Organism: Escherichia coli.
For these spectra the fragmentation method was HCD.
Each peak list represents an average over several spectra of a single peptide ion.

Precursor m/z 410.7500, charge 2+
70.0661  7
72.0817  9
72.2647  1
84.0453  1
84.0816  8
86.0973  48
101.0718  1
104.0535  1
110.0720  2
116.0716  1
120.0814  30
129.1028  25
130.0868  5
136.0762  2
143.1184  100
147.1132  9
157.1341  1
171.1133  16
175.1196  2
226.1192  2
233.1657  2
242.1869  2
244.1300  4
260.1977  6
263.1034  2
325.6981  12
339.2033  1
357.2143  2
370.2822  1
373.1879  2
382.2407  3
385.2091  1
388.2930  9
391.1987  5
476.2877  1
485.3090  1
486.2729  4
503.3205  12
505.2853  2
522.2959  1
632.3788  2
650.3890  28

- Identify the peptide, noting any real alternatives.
  GLFDKLK
P(correct): 99%

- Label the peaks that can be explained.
    84.0816 K-17 immonium
  86.0973 L/I immonium
  120.0814 F immonium
  129.1028 y1-18
  130.0868 y1-17
  143.1184 a2
  147.1132 y1
  171.1133 b2
  242.1869 y2-18
  244.1300 internal-DK
  260.1977 y2
  263.1034 internal-FD
  325.6981 y5^2+
  357.2143 internal-DKL
  370.2822 y3-18
  382.2407 y6^2+
  388.2930 y3
  391.1987 internal-FDK
  485.3090 y4-18
  503.3205 y4
  632.3788 y5-18
  650.3890 y5

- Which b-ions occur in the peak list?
  b2.